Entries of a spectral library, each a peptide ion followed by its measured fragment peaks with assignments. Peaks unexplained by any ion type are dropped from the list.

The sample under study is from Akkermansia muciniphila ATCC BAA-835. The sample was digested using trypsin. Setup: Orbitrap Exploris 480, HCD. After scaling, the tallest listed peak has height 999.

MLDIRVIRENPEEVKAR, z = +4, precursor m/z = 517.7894
	{"mz": 102.055, "int": 73} immonium E
	{"mz": 104.053, "int": 309} immonium M
	{"mz": 175.119, "int": 191} y1
	{"mz": 217.137, "int": 217} a2
	{"mz": 237.164, "int": 155} y4²⁺
	{"mz": 246.156, "int": 89} y2
	{"mz": 374.251, "int": 247} y3
	{"mz": 428.001, "int": 127} y14⁴⁺
	{"mz": 513.535, "int": 86} precursor-NH3⁴⁺
	{"mz": 570.332, "int": 829} y14³⁺
	{"mz": 602.364, "int": 190} y5
	{"mz": 608.673, "int": 516} y15³⁺
	{"mz": 620.844, "int": 371} b10²⁺
	{"mz": 646.369, "int": 999} y16³⁺
	{"mz": 733.892, "int": 220} b12²⁺
	{"mz": 798.413, "int": 399} b13²⁺
Probability correct: 0.99

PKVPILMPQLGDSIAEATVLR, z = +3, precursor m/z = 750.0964
	{"mz": 101.071, "int": 30} immonium Q
	{"mz": 104.053, "int": 56} immonium M
	{"mz": 173.129, "int": 80} internal SI-CO
	{"mz": 175.119, "int": 64} y1
	{"mz": 183.149, "int": 76} internal PI-CO
	{"mz": 198.125, "int": 47} internal PQ-CO
	{"mz": 201.124, "int": 36} internal SI
	{"mz": 211.144, "int": 83} internal PI
	{"mz": 226.119, "int": 254} internal PQ
	{"mz": 226.155, "int": 175} b2
	{"mz": 288.202, "int": 43} y2
	{"mz": 324.228, "int": 154} internal PIL
	{"mz": 325.224, "int": 195} b3
	{"mz": 339.202, "int": 87} internal PQL
	{"mz": 387.270, "int": 37} y3
	{"mz": 455.269, "int": 93} internal PILM
	{"mz": 488.319, "int": 95} y4
	{"mz": 502.802, "int": 127} b9²⁺
	{"mz": 511.252, "int": 140} internal PQLGD
	{"mz": 535.363, "int": 63} b5
	{"mz": 559.355, "int": 285} y5
	{"mz": 598.283, "int": 36} internal PQLGDS
	{"mz": 645.370, "int": 102} b12²⁺
	{"mz": 648.447, "int": 152} b6
	{"mz": 679.882, "int": 85} b13-H2O²⁺
	{"mz": 688.399, "int": 404} y6
	{"mz": 688.884, "int": 74} b13²⁺
	{"mz": 726.401, "int": 36} y14-H2O²⁺
	{"mz": 726.893, "int": 76} y14-NH3²⁺
	{"mz": 735.403, "int": 345} y14²⁺
	{"mz": 741.427, "int": 28} y7-H2O
	{"mz": 759.437, "int": 999} y7
	{"mz": 779.485, "int": 528} b7
	{"mz": 872.520, "int": 183} y8
	{"mz": 959.553, "int": 270} y9
	{"mz": 1004.595, "int": 168} b9
	{"mz": 1074.582, "int": 168} y10
	{"mz": 1113.582, "int": 39} y11-H2O
	{"mz": 1117.680, "int": 32} b10
	{"mz": 1131.602, "int": 603} y11
	{"mz": 1244.686, "int": 270} y12
	{"mz": 1358.754, "int": 36} b13-H2O
	{"mz": 1372.743, "int": 32} y13
	{"mz": 1376.753, "int": 47} b13
	{"mz": 1469.800, "int": 112} y14
Probability correct: 0.99

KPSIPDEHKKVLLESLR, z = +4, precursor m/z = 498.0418
	{"mz": 102.055, "int": 144} immonium E
	{"mz": 110.071, "int": 746} immonium H
	{"mz": 175.119, "int": 508} y1
	{"mz": 375.235, "int": 412} y3
	{"mz": 451.269, "int": 239} y11³⁺
	{"mz": 470.301, "int": 779} y8-H2O²⁺
	{"mz": 504.277, "int": 781} y4
	{"mz": 521.967, "int": 195} y13³⁺
	{"mz": 617.362, "int": 514} y5
	{"mz": 621.016, "int": 303} y16³⁺
	{"mz": 621.353, "int": 569} b11-H2O²⁺
	{"mz": 730.445, "int": 182} y6
	{"mz": 782.447, "int": 999} y13²⁺
	{"mz": 829.508, "int": 212} y7
Probability correct: 0.99

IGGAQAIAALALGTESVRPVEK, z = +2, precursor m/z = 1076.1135
	{"mz": 129.102, "int": 210} y1-H2O
	{"mz": 197.130, "int": 68} internal PV
	{"mz": 299.176, "int": 77} b4
	{"mz": 314.148, "int": 88} internal GGAQ
	{"mz": 410.201, "int": 125} b5-NH3
	{"mz": 427.230, "int": 146} b5
	{"mz": 470.274, "int": 130} a6
	{"mz": 472.276, "int": 168} y4
	{"mz": 481.240, "int": 168} b6-NH3
	{"mz": 498.266, "int": 605} b6
	{"mz": 583.359, "int": 136} a7
	{"mz": 611.354, "int": 334} b7
	{"mz": 628.379, "int": 202} y5
	{"mz": 682.391, "int": 293} b8
	{"mz": 735.425, "int": 77} y14²⁺
	{"mz": 753.427, "int": 455} b9
	{"mz": 814.489, "int": 175} y7
	{"mz": 866.516, "int": 221} b10
	{"mz": 927.022, "int": 113} y18²⁺
	{"mz": 937.544, "int": 309} b11
	{"mz": 943.517, "int": 117} y8
	{"mz": 991.070, "int": 101} y20²⁺
	{"mz": 1019.573, "int": 81} y21²⁺
	{"mz": 1044.565, "int": 207} y9
	{"mz": 1050.638, "int": 102} b12
	{"mz": 1067.093, "int": 176} precursor-H2O²⁺
	{"mz": 1067.580, "int": 177} precursor-NH3²⁺
	{"mz": 1101.590, "int": 999} y10
	{"mz": 1214.675, "int": 673} y11
	{"mz": 1285.713, "int": 942} y12
	{"mz": 1398.788, "int": 583} y13
	{"mz": 1469.833, "int": 558} y14
	{"mz": 1540.869, "int": 890} y15
	{"mz": 1653.952, "int": 244} y16
	{"mz": 1724.989, "int": 130} y17
Probability correct: 0.99